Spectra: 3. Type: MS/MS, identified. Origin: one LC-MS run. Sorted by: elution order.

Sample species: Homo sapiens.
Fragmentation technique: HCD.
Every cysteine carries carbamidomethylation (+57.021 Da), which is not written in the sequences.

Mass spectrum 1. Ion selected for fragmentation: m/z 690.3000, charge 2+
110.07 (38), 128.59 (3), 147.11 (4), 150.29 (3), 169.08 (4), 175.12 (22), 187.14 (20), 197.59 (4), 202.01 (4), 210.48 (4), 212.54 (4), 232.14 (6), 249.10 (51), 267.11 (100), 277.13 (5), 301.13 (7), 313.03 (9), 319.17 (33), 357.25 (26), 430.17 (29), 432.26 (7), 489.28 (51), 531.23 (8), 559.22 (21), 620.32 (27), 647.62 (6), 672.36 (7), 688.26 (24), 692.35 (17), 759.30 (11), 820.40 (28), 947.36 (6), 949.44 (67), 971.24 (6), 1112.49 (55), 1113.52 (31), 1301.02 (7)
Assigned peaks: {"y1+ +R": 175.12, "y2+ +G": 232.14, "y3+ +S": 319.17, "y4+ +L": 432.26, "y5+ +G": 489.28, "y6+ +M": 620.32, "y8+ +EA": 820.40, "y9+ +E": 949.44, "y10+ +Y": 1112.49, "b9++": 531.23, "internal-HY": 301.13, "internal-HYE": 430.17, "internal-HYEE": 559.22, "immonium H": 110.07}
Candidates, best first:
1. [Carbamyl]-SHYEEAMGLSGR | strong
PTMs: carbamylation on the N-terminus
Formula: C56H86N18O21S
Bond coverage: 9 of 11

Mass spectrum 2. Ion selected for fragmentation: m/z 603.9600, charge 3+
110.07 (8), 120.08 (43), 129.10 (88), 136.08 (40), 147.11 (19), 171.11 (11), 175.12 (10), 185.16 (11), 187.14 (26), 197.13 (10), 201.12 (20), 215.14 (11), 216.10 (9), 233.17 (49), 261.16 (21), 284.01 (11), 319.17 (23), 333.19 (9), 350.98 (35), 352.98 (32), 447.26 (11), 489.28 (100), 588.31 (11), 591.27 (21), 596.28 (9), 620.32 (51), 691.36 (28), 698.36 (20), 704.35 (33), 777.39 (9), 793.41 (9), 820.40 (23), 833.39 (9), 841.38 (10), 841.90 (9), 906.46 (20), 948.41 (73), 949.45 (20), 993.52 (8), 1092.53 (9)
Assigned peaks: {"y1+ +R": 175.12, "y3+ +SG": 319.17, "y5+ +GL": 489.28, "y6+ +M": 620.32, "y7+ +A": 691.36, "y8+ +E": 820.40, "y9+ +E": 949.45, "y15++": 841.38, "b6+": 698.36, "immonium H": 110.07, "immonium Y": 136.08}
Candidates, best first:
1. KTLMSHYEEAMGLSGR | very strong
PTMs: none
Formula: C76H124N22O25S2
Bond coverage: 9 of 15

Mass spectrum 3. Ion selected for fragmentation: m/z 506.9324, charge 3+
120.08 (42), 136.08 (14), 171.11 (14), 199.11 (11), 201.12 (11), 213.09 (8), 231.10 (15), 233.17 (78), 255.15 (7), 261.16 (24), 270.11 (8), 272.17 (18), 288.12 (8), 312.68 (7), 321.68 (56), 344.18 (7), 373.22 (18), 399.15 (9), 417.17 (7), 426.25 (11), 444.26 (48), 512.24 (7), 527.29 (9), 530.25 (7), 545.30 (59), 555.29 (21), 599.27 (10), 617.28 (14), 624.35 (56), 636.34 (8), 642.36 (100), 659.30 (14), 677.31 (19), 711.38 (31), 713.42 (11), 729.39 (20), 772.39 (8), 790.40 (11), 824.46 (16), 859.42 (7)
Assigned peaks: {"y2+ +PR": 272.17, "y3+ +T": 373.22, "y4+ +A": 444.26, "y5+ +T": 545.30, "y6+ +P": 642.36, "y6++": 321.68, "y7+ +S": 729.39, "b2+ +LF": 261.16, "b6+": 677.31, "b7+ +L": 790.40, "y2-NH3+": 255.15, "y4-H2O+": 426.25, "y5-H2O+": 527.29, "y6-H2O+": 624.35, "y6-H2O++": 312.68, "y7-H2O+": 711.38, "y8-H2O+": 824.46, "b6-H2O+": 659.30, "b7-H2O+": 772.39, "b8-H2O+": 859.42, "a2+": 233.17, "internal-PT-CO": 171.11, "internal-PT": 199.11, "internal-LS": 201.12, "internal-ET-H2O": 213.09, "internal-ET": 231.10, "internal-GET-H2O": 270.11, "internal-GET": 288.12, "internal-TEL": 344.18, "immonium F": 120.08}
Candidates, best first:
1. LFGETELSPTATPR | very strong
PTMs: none
Formula: C67H107N17O23
Bond coverage: 8 of 13